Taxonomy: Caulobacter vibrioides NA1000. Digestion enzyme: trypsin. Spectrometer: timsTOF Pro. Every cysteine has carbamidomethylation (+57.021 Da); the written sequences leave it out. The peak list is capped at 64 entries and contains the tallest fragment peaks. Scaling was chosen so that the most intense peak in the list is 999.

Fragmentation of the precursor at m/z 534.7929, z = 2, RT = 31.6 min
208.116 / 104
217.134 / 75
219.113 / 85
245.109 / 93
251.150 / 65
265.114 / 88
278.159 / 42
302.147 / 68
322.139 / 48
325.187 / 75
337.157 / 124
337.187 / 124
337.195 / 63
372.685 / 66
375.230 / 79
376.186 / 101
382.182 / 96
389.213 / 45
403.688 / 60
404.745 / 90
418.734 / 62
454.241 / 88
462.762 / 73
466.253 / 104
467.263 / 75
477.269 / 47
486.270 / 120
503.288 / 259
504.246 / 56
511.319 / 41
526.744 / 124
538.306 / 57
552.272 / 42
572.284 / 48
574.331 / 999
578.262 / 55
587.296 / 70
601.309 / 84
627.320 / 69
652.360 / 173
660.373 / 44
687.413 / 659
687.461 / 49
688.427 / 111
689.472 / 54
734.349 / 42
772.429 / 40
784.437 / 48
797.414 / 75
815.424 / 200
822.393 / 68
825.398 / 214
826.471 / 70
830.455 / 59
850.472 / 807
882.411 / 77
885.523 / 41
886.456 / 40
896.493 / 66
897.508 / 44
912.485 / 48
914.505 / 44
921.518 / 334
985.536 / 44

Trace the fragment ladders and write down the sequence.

Given a precursor m/z of 534.7929 and a charge of 2+, the neutral mass equals 1067.571 Da.

The y ions, taken from the C-terminus, build up from water plus a proton (19.018):
y 375.230: +356.212 = a gap (residues unknown)
y 503.288: +128.058 = Q
y 574.331: +71.043 = A
y 687.413: +113.082 = L/I
y 850.472: +163.059 = Y
y 921.518: +71.046 = A
Remaining mass between the last y ion and MH+: 147.06 = F

b fragments, read from the N-terminus, starting with one proton (1.007):
b2 219.113: +218.106 = a gap (could be A + F, in either order)
b3 382.182: +163.069 = Y

Combined: FAYLAQ<356.212>. These steps give only the mass of each gap. Mass does not tell L from I, so L stands for either.

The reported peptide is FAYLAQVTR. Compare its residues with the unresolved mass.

356.212 = VTR (calculated 356.217)
Peptide mass: 1067.576 Da (calculated).

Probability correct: 99%
Fragment ions: y3 at 375.230, y4 at 503.288, y5 at 574.331, y6 at 687.413, y7 at 850.472, y8 at 921.518, b2 at 219.113, b3 at 382.182, y4-17 at 486.270